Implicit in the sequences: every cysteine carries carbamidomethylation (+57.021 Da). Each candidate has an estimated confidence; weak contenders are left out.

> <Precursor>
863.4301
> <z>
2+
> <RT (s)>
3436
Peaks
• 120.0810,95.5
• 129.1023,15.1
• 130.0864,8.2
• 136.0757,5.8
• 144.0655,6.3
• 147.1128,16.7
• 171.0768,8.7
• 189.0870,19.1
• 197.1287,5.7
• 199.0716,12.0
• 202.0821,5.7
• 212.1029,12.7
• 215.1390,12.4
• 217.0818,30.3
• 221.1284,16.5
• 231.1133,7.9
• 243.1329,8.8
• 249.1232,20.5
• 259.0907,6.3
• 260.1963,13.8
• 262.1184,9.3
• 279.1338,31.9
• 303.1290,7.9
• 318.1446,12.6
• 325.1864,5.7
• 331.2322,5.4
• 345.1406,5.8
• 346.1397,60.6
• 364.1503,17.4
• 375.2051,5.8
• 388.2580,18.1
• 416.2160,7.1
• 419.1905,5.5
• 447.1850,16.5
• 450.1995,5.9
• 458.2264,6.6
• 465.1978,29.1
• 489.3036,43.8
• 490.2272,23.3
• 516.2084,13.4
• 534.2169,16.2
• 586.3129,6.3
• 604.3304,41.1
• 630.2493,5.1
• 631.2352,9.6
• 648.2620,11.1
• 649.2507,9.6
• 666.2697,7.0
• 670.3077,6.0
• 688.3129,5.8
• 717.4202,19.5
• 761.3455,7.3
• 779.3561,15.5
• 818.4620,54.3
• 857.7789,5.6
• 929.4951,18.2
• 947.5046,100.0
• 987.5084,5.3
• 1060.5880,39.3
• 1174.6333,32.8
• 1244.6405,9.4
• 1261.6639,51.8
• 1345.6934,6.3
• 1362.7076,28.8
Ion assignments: 120.0810 [Imm-F]; 129.1023 [y1-H2O+]; 130.0864 [y1-NH3+]; 147.1128 [y1+]; 189.0870 [a2+]; 197.1287 [TI-H2O internal]; 199.0716 [b2-H2O+]; 202.0821 [SN internal]; 215.1390 [TI internal]; 217.0818 [b2+]; 221.1284 [TF-CO internal]; 231.1133 [TF-H2O internal]; 243.1329 [IE internal]; 249.1232 [TF internal]; 260.1963 [y2+]; 303.1290 [TSN internal]; 331.2322 [y3+]; 345.1406 [DTGA internal]; 346.1397 [b3-H2O+]; 364.1503 [b3+]; 388.2580 [y4+]; 416.2160 [TSNI internal]; 447.1850 [b4-H2O+]; 450.1995 [FTSN internal]; 458.2264 [NIET internal]; 465.1978 [b4+]; 489.3036 [y5+]; 534.2169 [b5-H2O+]; 604.3304 [y6+]; 648.2620 [b6-H2O+]; 649.2507 [b6-NH3+]; 666.2697 [b6+]; 717.4202 [y7+]; 761.3455 [b7-H2O+]; 779.3561 [b7+]; 818.4620 [y8+]; 929.4951 [y9-H2O+]; 947.5046 [y9+]; 1060.5880 [y10+]; 1174.6333 [y11+]; 1244.6405 [y12-NH3+]; 1261.6639 [y12+]; 1345.6934 [y13-NH3+]; 1362.7076 [y13+]
Peptide candidates: {"DTFTSNIETIDTGAIK": "almost certain, 99%"}
Formula: C74H120N18O29
Precursor error: -0.7 ppm
Matched intensity: 84%
Bond coverage: 14 of 15
Protein: Elongation factor 1-delta (PSYICH_LOCUS4409, A0A9P0CMZ4)
Position in protein: 51-66
Organism: Psylliodes chrysocephalus

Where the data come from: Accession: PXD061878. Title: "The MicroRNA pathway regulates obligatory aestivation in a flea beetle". The sample material stems from Psylliodes chrysocephalus. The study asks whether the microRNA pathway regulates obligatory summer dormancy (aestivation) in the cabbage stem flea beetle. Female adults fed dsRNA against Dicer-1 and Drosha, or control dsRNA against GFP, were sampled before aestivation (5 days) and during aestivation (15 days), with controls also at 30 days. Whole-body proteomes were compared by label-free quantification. Sample details: material: whole body, adult females (pool of 4). The enzyme used for digestion was trypsin. Mass spectrometer: Q Exactive. Fragmentation method: HCD.